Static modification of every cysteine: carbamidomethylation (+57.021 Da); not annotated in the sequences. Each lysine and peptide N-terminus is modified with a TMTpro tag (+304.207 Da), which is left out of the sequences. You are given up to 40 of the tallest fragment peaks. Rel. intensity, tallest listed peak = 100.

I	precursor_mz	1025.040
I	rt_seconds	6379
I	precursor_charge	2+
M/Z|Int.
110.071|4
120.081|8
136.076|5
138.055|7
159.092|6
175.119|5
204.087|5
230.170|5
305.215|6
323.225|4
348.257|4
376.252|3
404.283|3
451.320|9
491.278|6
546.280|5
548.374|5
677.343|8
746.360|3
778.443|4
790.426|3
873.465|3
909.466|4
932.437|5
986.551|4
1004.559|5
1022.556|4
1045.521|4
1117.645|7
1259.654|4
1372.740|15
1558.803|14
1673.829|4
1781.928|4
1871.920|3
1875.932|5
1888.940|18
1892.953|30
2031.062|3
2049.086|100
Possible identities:
1) ADADLTLLWAEWQGR (confidence 99%)
Modifications: only the fixed ones
Chemical formula: C87[13C]7H142N22[15N]2O27
Calculated monoisotopic mass: 2048.0652 Da
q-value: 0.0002
Source protein: Dehydrogenase/reductase 7 (Dhrs7, D4A0T8)
Observed mass: 2048.065 Da
Order not shown by the fragments: A3-D4, T6-L7, A10-E11, W12-G14
Interpreted peaks:
  159.09 imm. W
  175.12 y1+
  305.22 tag ion
  348.26 a1+
  376.25 b1+
  491.28 b2+
  546.28 y4+
  677.34 b4+
  746.36 y6+
  790.43 b5+
  873.47 b6-H2O+
  932.44 y7+
  986.55 b7-H2O+
  1004.56 b7+
  1045.52 y8+
  1117.65 b8+
  1259.65 y10+
  1372.74 y11+
  1558.80 y13+
  1673.83 y14+
  2049.09 precursor+

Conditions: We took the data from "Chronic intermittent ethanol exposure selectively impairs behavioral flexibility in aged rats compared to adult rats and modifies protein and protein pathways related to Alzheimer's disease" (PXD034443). Sample from Rattus norvegicus. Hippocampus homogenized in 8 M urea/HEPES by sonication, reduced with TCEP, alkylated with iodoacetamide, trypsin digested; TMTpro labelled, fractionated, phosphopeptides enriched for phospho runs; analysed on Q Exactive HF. Recorded for this sample: material: hippocampus; time: young adult (8 weeks old at start); tmt mix: ethanol gavage and water gavage rats; fraction: 3. The sample was digested using trypsin. The peptides were measured on Q Exactive HF.